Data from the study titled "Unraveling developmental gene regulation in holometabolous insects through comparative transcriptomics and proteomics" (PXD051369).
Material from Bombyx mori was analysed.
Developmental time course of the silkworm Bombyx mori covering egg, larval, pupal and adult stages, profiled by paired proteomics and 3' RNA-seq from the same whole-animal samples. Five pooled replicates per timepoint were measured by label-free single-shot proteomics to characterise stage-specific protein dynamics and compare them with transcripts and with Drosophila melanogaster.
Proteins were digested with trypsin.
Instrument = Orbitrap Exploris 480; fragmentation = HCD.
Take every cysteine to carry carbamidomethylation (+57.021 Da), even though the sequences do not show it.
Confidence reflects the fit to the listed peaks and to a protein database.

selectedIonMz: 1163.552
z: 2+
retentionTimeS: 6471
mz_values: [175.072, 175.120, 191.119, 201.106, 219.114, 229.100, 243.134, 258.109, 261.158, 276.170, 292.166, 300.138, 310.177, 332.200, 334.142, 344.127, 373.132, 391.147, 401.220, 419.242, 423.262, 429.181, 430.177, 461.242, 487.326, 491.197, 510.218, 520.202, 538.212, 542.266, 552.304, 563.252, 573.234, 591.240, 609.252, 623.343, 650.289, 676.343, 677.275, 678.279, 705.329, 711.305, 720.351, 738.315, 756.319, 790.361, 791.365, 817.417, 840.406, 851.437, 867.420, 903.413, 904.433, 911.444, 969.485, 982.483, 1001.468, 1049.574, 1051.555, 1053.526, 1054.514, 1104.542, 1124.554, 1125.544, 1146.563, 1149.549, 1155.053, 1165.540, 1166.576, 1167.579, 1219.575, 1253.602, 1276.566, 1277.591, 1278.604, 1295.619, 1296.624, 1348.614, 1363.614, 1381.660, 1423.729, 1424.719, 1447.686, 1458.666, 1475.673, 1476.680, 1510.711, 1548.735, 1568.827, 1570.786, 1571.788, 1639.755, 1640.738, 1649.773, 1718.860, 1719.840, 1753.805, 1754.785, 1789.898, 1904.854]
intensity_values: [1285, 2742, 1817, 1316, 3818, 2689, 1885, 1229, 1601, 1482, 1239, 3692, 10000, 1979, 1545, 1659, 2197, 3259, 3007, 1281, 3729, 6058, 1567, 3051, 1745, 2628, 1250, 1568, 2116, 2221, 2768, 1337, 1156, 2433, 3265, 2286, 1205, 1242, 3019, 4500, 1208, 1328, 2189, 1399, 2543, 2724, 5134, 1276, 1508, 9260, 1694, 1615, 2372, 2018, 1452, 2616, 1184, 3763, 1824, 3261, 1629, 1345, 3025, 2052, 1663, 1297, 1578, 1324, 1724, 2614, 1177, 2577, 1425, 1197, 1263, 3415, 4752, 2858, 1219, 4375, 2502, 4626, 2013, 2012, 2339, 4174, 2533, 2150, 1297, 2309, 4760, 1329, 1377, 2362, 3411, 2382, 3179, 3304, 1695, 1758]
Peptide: SSTDFAFFKEDSLPMAEIYK
Confidence: confident, 99%
Chemical formula: C107H156N22O34S | Order not fixed by the main ion series: T3-D4, S12-L13, P14-M15, Y19-K20
Assignments:
* 310.18 = y2
* 423.26 = y3
* 552.30 = y4
* 623.34 = y5
* 851.44 = y7
* 1051.56 = y9
* 1166.58 = y10
* 1295.62 = y11
* 1423.73 = y12
* 1570.79 = y13
* 175.07 = b2
* 391.15 = b4
* 538.21 = b5
* 609.25 = b6
* 756.32 = b7
* 1475.67 = b13
* 292.17 = y2-H2O
* 1149.55 = y10-NH3
* 1278.60 = y11-NH3
* 258.11 = b3-H2O
* 373.13 = b4-H2O
* 520.20 = b5-H2O
* 591.24 = b6-H2O
* 738.32 = b7-H2O
* 1458.67 = b13-NH3
* 510.22 = a5
* 1447.69 = a13
* 1155.05 = p-NH3^2+
* 300.14 = int(PMA)
* 334.14 = int(DFA)
* 429.18 = int(PMAE)
* 542.27 = int(PMAEI)
* 705.33 = int(PMAEIY)
* 1296.62 = y11 isotope
* 1476.68 = b13 isotope
Likely interfering peptide: AFIEINEEGAEAAAANAFTMTR, charge 2, m/z 1164.05; its peaks: y1 175.12, b2 219.11, y2 276.17, b3 332.20, b4 461.24, b7 817.42, y7 840.41, y8 911.44, y9 982.48, y11 1124.55, y12 1253.60, y14 1381.66